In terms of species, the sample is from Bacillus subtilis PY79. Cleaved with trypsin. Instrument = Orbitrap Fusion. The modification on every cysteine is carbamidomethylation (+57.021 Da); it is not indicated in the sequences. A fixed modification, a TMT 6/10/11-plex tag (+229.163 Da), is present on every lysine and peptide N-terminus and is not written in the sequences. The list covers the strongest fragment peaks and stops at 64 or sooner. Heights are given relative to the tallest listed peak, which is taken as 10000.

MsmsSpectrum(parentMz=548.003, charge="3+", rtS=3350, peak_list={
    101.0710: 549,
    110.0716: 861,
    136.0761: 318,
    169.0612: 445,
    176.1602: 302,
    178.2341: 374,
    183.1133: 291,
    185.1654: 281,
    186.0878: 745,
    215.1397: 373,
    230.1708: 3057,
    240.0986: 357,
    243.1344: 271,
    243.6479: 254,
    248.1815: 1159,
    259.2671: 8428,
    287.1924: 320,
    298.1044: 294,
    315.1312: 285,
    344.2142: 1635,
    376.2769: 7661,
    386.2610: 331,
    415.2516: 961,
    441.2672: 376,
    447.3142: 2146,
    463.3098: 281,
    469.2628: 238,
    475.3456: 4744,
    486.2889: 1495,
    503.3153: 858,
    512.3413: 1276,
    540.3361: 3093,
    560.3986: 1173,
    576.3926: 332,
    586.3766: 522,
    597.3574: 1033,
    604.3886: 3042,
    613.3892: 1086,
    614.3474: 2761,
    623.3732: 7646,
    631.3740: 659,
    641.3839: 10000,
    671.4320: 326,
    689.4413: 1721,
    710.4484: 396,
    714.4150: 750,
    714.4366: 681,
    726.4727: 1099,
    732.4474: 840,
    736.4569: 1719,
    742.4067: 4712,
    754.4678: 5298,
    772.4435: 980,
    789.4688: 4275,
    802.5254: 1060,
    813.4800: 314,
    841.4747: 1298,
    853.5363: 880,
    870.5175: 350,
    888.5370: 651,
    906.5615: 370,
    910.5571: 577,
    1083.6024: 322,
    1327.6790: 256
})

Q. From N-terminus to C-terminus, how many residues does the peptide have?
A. Peptide length = 12 residues.

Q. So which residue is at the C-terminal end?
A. The residue is lysine (K).

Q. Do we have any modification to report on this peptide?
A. No modification to report.

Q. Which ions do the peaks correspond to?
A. 376.2769 is y1, 475.3456 is y2, 604.3886 is y3, 732.4474 is y4, 789.4688 is y5, 888.5370 is y6, 287.1924 is b1, 344.2142 is b2, 441.2672 is b3, 540.3361 is b4, 641.3839 is b5, 754.4678 is b6, 853.5363 is b7, 910.5571 is b8, 586.3766 is y3-H2O, 714.4366 is y4-H2O, 772.4435 is y5-NH3, 623.3732 is b5-H2O, 736.4569 is b6-H2O, 512.3413 is a4, 613.3892 is a5, 726.4727 is a6, 186.0878 is GQ internal, 215.1397 is TL internal, 315.1312 is GQE internal, 101.0710 is Imm-Q, 230.1708 is intact tag

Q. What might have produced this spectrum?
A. GGPVTLVGQEVK
Reliability: confident

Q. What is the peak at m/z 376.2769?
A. m/z 376.2769 is due to y1, that is, the last residue (K), charge 1+.